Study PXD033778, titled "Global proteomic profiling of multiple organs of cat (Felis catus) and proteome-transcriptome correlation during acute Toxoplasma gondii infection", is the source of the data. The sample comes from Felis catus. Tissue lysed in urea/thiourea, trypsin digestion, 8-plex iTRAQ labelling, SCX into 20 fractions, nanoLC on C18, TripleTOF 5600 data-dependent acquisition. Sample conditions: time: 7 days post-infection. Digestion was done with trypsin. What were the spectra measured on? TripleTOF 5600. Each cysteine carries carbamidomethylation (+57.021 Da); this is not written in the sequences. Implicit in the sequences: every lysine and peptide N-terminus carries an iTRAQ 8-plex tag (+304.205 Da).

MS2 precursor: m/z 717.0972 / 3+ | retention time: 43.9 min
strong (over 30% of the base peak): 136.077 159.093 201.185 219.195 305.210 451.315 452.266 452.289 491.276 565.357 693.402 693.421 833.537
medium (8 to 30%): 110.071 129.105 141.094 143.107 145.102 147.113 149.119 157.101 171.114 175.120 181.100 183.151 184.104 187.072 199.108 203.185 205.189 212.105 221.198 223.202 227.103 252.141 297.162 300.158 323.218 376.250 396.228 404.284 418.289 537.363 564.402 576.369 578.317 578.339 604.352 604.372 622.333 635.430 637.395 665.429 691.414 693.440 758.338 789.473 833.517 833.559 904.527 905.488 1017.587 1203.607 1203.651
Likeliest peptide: FIQPNIGELPTALK, near certain, 99%
Modified residues: only the fixed ones; Precursor error: -3.3 ppm; Matched intensity: 31%; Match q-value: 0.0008; Organism: Felis catus
Annotation:
* 451.315 = y(1)+
* 564.402 = y(2)+
* 635.430 = y(3)+
* 833.537 = y(5)+
* 452.289 = b(1)+
* 565.357 = b(2)+
* 693.421 = b(3)+
* 904.527 = b(5)+
* 1017.587 = b(6)+
* 1203.651 = b(8)+
* 537.363 = a(2)+
* 665.429 = a(3)+
* 305.210 = cleaved tag